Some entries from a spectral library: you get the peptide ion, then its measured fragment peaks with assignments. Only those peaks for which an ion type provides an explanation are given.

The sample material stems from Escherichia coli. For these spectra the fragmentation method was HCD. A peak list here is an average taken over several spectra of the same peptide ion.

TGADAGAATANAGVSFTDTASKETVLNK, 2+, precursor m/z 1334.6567
- (261.156 462) = y2
- (345.142 222) = b4
- (374.240 530) = y3
- (398.169 228) = b5-H2O
- (416.179 244) = b5
- (455.186 149) = b6-H2O
- (473.309 207) = y4
- (526.225 365) = b7-H2O
- (544.236 231) = b7
- (574.355 290) = y5
- (597.264 435) = b8-H2O
- (615.272 381) = b8
- (698.307 377) = b9-H2O
- (703.403 201) = y6
- (716.320 204) = b9
- (769.346 384) = b10-H2O
- (787.353 180) = b10
- (831.497 132) = y7
- (918.522 241) = y8
- (972.436 339) = b12
- (989.563 166) = y9
- (1090.612 573) = y10
- (1098.581 170) = y22^2
- (1110.521 134) = b14-H2O
- (1127.082 187) = y23^2
- (1162.593 351) = y24^2
- (1205.640 282) = y11
- (1306.677 358) = y12
- (1325.650 363) = parent-H2O^2
- (1326.146 738) = parent-NH3^2
- (1436.713 220) = y13-NH3
- (1453.745 359) = y13
- (1540.793 999) = y14
- (1639.864 250) = y15
- (1696.878 976) = y16
- (1767.901 452) = y17
- (1863.981 197) = y18-H2O
- (1881.968 735) = y18
- (1952.994 469) = y19
- (2036.987 163) = y20-NH3
- (2054.071 555) = y20
- (2125.043 279) = y21
Probability correct: 99%

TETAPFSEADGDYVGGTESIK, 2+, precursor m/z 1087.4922
- (120.081 104) = F immonium
- (129.103 85) = y1-H2O
- (130.087 94) = y1-NH3
- (145.097 60) = int(TA-CO)
- (147.113 200) = y1
- (169.098 85) = int(AP)
- (173.092 97) = int(TA)
- (203.103 387) = a2
- (213.087 125) = b2-H2O
- (217.134 686) = int(PF-CO)
- (231.098 949) = b2
- (245.129 462) = int(PF)
- (260.197 99) = y2
- (314.134 999) = b3-H2O
- (316.167 72) = int(APF)
- (332.147 669) = b3
- (347.229 238) = y3
- (385.173 581) = b4-H2O
- (403.187 147) = b4
- (461.204 265) = int(PFSE)
- (476.274 129) = y4
- (482.228 62) = b5-H2O
- (577.322 98) = y5
- (634.343 186) = y6
- (647.268 264) = int(PFSEAD)
- (691.364 931) = y7
- (790.433 285) = y8
- (845.369 61) = b8-H2O
- (877.399 134) = y17-H2O^2
- (886.407 489) = y17^2
- (953.497 390) = y9
- (1068.522 99) = y10
- (1125.545 564) = y11
- (1240.571 508) = y12
- (1311.609 494) = y13
- (1422.636 56) = y14-H2O
- (1440.651 193) = y14
- (1509.679 60) = y15-H2O
- (1527.686 386) = y15
- (1674.751 112) = y16
- (1753.797 75) = y17-H2O
- (1771.816 469) = y17
Probability correct: 99%

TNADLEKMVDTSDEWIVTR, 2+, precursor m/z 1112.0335
- (175.120 341) = y1
- (216.099 268) = b2
- (276.169 163) = y2
- (287.138 133) = b3
- (375.236 210) = y3
- (402.165 408) = b4
- (487.256 110) = a5
- (488.324 119) = y4
- (497.243 95) = b5-H2O
- (515.250 202) = b5
- (626.283 109) = b6-H2O
- (644.290 261) = b6
- (645.301 97) = b6 M+1
- (674.406 185) = y5
- (772.396 108) = b7
- (790.396 196) = y13^2
- (803.446 375) = y6
- (854.926 108) = y14^2
- (903.429 386) = b8
- (911.462 106) = y15^2
- (911.964 155) = y15^2 M+1
- (968.986 90) = y16^2
- (1002.500 282) = b9
- (1005.507 237) = y8
- (1103.048 248) = parent-H2O^2
- (1103.531 354) = parent-NH3^2
- (1106.554 568) = y9
- (1117.527 233) = b10
- (1221.586 803) = y10
- (1320.653 827) = y11
- (1451.695 999) = y12
- (1579.793 522) = y13
- (1708.829 253) = y14
- (1709.837 313) = y14 M+1
- (1821.925 94) = y15
Probability correct: 99%

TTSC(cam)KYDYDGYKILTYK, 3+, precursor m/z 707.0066
- (129.102 999) = y1-H2O
- (130.086 522) = y1-NH3
- (136.076 926) = Y immonium
- (147.113 540) = y1
- (175.106 280) = a2
- (185.092 113) = b2-H2O
- (203.103 199) = b2
- (248.070 88) = int(SC(cam))
- (272.125 74) = b3-H2O
- (289.132 69) = int(C(cam)K)
- (310.177 437) = y2
- (411.225 139) = y3
- (493.291 209) = y8^2
- (524.310 126) = y4
- (632.331 91) = y10^2
- (637.393 160) = y5
- (639.642 111) = y15^3
- (701.334 90) = parent-NH3^3
- (765.485 138) = y6
- (771.377 107) = y12^2
- (835.424 113) = y13^2
- (856.364 104) = b7
- (958.958 184) = y15^2
- (985.569 83) = y8
Probability correct: 99%

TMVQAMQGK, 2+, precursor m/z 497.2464
- (72.082 437) = V immonium
- (74.061 135) = a1
- (84.045 110) = Q-NH3 immonium
- (84.082 349) = K-NH3 immonium
- (101.072 220) = Q immonium
- (104.054 100) = M immonium
- (129.103 344) = y1-H2O
- (130.087 87) = y1-NH3
- (147.113 156) = y1
- (204.135 154) = y2
- (205.101 999) = a2
- (233.096 636) = b2
- (299.172 114) = int(VQA)
- (314.183 76) = y3-H2O
- (315.167 122) = y3-NH3
- (332.197 134) = y3
- (463.235 153) = y4
- (534.272 332) = y5
- (645.305 223) = y6-NH3
- (662.330 223) = y6
- (761.399 393) = y7
Probability correct: 99%